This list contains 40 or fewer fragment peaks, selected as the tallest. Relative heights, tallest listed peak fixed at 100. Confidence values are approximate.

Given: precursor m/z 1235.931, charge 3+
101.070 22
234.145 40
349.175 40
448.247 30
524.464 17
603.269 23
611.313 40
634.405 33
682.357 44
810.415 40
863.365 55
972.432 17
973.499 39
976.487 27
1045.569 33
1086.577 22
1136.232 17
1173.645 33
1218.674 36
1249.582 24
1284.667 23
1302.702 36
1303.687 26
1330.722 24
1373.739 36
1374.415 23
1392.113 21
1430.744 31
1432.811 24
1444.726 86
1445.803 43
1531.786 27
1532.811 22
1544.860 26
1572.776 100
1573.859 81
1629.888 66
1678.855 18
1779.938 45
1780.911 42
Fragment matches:
  234.145 y2
  349.175 y3
  448.247 y4
  611.313 y5
  682.357 y6
  810.415 y7
  1086.577 y9
  1678.855 y30^2+
  1045.569 b9
  1444.726 b13
  1572.776 b14
  1284.667 b11-H2O
Leading candidate: GYEGQLRQLQEAAQGPTVTM[Oxidation]TTNELYQAYVDSK
Match confidence: 90%
Mods: oxidation on M20 | Molecular formula: C159H249N43O57S | Calculated mass: 3704.7628 Da | Intensity explained: 36% | From protein: EMILIN-2 (EMILIN2, Q9BXX0) | Location: 289-321 | Neutral mass: 3704.771 Da

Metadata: The sample comes from Homo sapiens. Digested with trypsin. MS2 fragmentation method: HCD.